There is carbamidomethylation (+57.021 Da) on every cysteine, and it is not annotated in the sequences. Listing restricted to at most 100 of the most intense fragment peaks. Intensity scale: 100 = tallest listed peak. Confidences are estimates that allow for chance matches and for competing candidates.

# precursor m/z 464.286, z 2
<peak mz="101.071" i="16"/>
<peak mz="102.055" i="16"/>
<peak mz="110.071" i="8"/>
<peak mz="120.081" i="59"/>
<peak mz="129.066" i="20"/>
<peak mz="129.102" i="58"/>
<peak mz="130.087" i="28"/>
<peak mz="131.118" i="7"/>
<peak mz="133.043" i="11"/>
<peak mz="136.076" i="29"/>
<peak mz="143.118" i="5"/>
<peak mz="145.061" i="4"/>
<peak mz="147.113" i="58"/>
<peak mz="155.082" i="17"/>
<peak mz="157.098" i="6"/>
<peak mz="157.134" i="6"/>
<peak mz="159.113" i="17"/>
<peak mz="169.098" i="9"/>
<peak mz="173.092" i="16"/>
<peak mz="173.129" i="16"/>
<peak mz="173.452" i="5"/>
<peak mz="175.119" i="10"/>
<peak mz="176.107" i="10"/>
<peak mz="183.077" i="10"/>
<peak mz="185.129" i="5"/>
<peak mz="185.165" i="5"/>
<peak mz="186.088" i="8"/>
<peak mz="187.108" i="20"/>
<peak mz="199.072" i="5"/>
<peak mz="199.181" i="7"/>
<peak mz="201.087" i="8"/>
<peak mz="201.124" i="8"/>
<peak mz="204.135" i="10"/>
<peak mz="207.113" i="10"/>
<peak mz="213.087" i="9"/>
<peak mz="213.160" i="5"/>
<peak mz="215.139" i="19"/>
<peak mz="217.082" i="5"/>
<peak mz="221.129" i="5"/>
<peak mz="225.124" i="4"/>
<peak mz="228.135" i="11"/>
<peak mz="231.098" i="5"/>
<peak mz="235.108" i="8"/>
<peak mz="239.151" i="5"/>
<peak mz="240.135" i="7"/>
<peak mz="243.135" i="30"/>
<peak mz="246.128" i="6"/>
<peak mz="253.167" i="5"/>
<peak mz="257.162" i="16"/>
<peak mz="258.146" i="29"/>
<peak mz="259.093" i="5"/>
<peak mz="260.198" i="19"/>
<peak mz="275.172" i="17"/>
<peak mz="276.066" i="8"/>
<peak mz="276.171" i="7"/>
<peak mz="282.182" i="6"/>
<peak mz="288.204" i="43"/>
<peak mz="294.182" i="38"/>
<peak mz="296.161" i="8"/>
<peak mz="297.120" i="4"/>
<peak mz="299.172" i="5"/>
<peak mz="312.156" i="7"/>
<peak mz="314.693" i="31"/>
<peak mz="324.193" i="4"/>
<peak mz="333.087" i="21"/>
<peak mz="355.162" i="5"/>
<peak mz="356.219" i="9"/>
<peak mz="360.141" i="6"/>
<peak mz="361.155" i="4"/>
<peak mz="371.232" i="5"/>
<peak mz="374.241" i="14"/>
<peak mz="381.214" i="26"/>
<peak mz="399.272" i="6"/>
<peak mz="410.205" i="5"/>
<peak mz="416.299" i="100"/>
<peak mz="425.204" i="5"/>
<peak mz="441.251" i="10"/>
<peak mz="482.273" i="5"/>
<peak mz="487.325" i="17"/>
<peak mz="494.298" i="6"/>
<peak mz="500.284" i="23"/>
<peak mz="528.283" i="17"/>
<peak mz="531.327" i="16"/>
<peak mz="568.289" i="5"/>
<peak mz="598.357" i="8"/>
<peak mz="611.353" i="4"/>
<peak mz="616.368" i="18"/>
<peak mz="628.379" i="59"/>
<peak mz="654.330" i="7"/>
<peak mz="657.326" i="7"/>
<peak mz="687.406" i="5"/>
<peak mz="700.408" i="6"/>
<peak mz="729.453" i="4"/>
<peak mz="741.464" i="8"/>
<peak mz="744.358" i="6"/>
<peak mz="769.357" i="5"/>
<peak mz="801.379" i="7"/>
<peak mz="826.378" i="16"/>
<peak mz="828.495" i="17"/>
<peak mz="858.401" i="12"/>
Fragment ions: 147.113 -> y1 +K; 416.299 -> y3 +IR; 531.327 -> y4 +D; 628.379 -> y5 +P; 314.693 -> y5(2+); 741.464 -> y6 +L; 371.232 -> y6(2+); 828.495 -> y7 +S; 187.108 -> b2 +VS; 129.102 -> y1-18; 130.087 -> y1-17; 399.272 -> y3-17; 257.162 -> y4-18(2+); 611.353 -> y5-17; 169.098 -> b2-18; 282.182 -> b3-18; 159.113 -> a2; 482.273 -> int(PDIR)
Top hit: VSLPDIRK
Assignment confidence: 99%
Molecular formula: C41H74N12O12 | Intensity explained: 33% | Species: Fusobacterium nucleatum
Likely also present: AGGSESFFK [z=2] - 129.066 -> b2; 186.088 -> b3; 294.182 -> y2; 441.251 -> y3; 528.283 -> y4; 657.326 -> y5; 744.358 -> y6; 801.379 -> y7; 858.401 -> y8

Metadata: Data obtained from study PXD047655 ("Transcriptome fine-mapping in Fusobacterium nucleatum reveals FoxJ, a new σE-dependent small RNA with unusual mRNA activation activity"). Material from Fusobacterium nucleatum subsp. nucleatum ATCC 23726 was analysed. Gel band excision with in-gel trypsin digestion, or reduction/alkylation, acetone precipitation, Lys-C/trypsin digestion of total protein; nanoLC-MS/MS on Orbitrap Fusion ETD with EASY-nLC 1000; MaxQuant label-free quantification. Sample conditions: strain: ATCC 23726; material: cells; genome: NZ_CP028109.1. The peptides result from digestion with trypsin. How were the spectra acquired? On Orbitrap Fusion, using HCD.